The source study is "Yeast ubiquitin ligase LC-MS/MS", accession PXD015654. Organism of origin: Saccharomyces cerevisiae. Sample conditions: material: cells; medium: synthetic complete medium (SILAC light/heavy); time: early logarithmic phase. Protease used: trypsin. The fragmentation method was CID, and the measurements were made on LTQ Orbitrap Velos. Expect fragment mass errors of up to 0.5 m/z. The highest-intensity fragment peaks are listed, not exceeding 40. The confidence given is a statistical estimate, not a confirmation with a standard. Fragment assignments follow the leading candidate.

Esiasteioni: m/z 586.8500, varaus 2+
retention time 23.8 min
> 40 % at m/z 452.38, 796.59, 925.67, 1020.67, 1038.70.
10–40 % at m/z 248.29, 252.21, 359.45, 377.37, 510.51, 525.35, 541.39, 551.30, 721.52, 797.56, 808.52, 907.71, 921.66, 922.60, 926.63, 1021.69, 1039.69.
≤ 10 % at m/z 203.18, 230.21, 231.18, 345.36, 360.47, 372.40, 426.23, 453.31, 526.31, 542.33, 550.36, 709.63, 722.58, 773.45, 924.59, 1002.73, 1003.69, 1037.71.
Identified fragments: [(252.21, "y2 +VK(+6)"), (452.38, "y4 +SL"), (709.63, "y6 +QE"), (796.59, "y7 +S"), (925.67, "y8 +E"), (1038.70, "y9 +L"), (248.29, "b2 +K(+6)L"), (377.37, "b3 +E"), (721.52, "b6 +SQE"), (808.52, "b7 +S"), (921.66, "b8 +L"), (1020.67, "b9 +V"), (230.21, "b2-H2O"), (231.18, "b2-NH3"), (359.45, "b3-H2O"), (1002.73, "b9-H2O"), (1003.69, "b9-NH3"), (453.31, "y4+i"), (722.58, "b6+i"), (797.56, "y7+i"), (922.60, "b8+i"), (926.63, "y8+i"), (1039.69, "y9+i")]
Best candidate: K(+6)LESQESLVK(+6) [0.99]
PTMs: a heavy SILAC label on K1 and a heavy SILAC label on K10
Elemental formula: C38[13C]12H89N13O18
Monoisotopic mass: 1171.6851 Da
Precursor mass error: +0.3 ppm
Bonds covered: 8 of 9
Source protein: 26S proteasome regulatory subunit RPN5 (RPN5, Q12250)
Position in protein: 292-301
Precursor neutral mass: 1171.685 Da
Order not fixed by the main ion series: Q5-E6